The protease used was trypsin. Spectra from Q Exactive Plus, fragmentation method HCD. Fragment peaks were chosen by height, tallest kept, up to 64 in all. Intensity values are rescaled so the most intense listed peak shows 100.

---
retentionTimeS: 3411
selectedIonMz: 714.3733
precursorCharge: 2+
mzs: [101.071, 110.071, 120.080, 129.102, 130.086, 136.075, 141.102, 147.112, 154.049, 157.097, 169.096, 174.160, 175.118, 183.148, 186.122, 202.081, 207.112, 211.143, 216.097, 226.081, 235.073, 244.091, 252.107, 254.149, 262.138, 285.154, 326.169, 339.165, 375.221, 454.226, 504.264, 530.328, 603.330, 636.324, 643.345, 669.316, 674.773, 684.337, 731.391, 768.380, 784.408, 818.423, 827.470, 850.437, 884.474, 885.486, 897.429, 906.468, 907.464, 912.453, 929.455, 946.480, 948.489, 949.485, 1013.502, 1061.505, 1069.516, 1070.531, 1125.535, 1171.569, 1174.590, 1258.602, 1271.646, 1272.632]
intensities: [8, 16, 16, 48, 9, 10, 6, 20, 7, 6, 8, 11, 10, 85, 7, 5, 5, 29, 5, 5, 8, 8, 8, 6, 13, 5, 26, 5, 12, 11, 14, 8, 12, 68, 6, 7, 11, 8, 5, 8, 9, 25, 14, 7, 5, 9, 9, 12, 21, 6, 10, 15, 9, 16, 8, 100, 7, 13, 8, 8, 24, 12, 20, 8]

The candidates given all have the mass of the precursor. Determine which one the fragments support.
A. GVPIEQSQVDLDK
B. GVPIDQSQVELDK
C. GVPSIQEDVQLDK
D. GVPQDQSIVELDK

Which one? B, GVPIDQSQVELDK. The b and y ion matches total 9 for A, 14 for B, 8 for C and 10 for D.

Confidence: high, 99%
Assigned peaks: 147.11 -> y1 | 262.14 -> y2 | 375.22 -> y3 | 504.26 -> y4 | 603.33 -> y5 | 731.39 -> y6 | 818.42 -> y7 | 946.48 -> y8 | 1061.51 -> y9 | 1174.59 -> y10 | 1271.65 -> y11 | 636.32 -> y11++ | 157.10 -> b2 | 254.15 -> b3 | 130.09 -> y1-NH3 | 929.46 -> y8-NH3 | 906.47 -> b9-H2O | 129.10 -> a2 | 183.15 -> internal PI-CO | 211.14 -> internal PI | 216.10 -> internal QS | 244.09 -> internal DQ | 326.17 -> internal PID | 454.23 -> internal PIDQ | 669.32 -> internal PIDQSQ | 101.07 -> Q immonium